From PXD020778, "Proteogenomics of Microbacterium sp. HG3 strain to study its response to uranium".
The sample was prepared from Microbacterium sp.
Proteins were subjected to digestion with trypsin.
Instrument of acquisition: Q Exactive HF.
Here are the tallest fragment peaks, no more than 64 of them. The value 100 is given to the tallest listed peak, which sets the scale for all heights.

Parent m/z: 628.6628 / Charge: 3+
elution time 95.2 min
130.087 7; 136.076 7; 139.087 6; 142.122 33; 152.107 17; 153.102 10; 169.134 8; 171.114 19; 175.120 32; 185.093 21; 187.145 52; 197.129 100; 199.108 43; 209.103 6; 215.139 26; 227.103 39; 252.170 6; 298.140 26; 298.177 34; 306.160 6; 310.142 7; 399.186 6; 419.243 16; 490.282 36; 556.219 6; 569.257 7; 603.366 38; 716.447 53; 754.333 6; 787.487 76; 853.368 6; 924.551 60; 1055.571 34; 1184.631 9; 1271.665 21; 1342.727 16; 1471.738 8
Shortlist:
#1 LTTPEASEMHALLALMR (prob. 0.99)
Chemical formula: C81H138N22O25S2
Precursor mass error: +1.1 ppm
Bonds covered: 12 of 16
Order not fixed by the main ion series: L1-T2, T3-P4, E5-A6, E8-M9
Fragment ions: 197.129 is b2-H2O; 787.487 is y7; 924.551 is y8; 716.447 is y6; 187.145 is a2; 199.108 is internal TP; 227.103 is internal PE; 603.366 is y5; 490.282 is y4; 298.177 is b3-H2O; 175.120 is y1; 215.139 is b2; 298.140 is internal PEA; 1271.665 is y11; 171.114 is internal TP-CO; 419.243 is y3; 1184.631 is y10; 1471.738 is y13; 209.103 is internal HA; 306.160 is y2; 399.186 is internal TPEA